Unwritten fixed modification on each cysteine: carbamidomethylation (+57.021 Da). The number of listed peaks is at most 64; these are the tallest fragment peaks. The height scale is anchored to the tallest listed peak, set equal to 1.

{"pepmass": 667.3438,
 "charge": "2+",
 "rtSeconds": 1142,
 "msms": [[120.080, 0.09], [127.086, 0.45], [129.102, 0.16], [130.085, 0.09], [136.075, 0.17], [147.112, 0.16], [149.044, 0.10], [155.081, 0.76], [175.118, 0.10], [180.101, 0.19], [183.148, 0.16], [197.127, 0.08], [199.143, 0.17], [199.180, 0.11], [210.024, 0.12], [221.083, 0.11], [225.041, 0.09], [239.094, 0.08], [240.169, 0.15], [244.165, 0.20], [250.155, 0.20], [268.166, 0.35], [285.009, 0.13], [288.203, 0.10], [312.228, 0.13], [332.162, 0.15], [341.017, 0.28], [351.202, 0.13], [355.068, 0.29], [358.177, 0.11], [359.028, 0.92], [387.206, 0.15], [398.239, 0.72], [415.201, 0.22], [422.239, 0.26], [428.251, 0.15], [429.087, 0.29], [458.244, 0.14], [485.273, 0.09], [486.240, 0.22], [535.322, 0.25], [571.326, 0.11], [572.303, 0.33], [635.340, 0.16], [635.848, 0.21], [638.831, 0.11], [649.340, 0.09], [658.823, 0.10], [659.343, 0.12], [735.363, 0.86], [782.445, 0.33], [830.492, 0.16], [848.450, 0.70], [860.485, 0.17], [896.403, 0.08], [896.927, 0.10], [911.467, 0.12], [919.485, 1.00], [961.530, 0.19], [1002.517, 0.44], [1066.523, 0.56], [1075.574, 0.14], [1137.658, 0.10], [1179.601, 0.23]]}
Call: GPIM(+15.99)ALYSSPGPK
Chance of being right: 99%
Chemical formula: C60H96N14O18S
Precursor error: -1.3 ppm
Source protein: Ciliary microtubule associated protein 1A (CIMAP1A, Q96PU9)
Species: Homo sapiens
Matched peaks: 127.086 a2; 129.102 y1-H2O; 130.085 y1-NH3; 136.075 immonium Y; 147.112 y1; 155.081 b2; 240.169 a3; 244.165 y2; 250.155 b3-H2O; 268.166 b3; 332.162 internal IM(+15.99)A; 351.202 b4-CH4SO; 358.177 internal PIM(+15.99); 387.206 a4; 398.239 y4; 415.201 b4; 422.239 b5-CH4SO; 458.244 a5; 485.273 y5; 486.240 b5; 535.322 b6-CH4SO; 572.303 y6; 635.340 p-CH4SO(2+); 638.831 y12(2+); 658.823 p-NH3(2+); 735.363 y7; 848.450 y8; 919.485 y9; 1002.517 y10-CH4SO; 1066.523 y10; 1179.601 y11

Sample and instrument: The sample was taken from Homo sapiens. Sample conditions: material: sperm; extract: acid-extracted protamines, gel bands of protamine 1 and 2. Peptides were produced with trypsin as the protease. Note that the instrument was Orbitrap Fusion Lumos.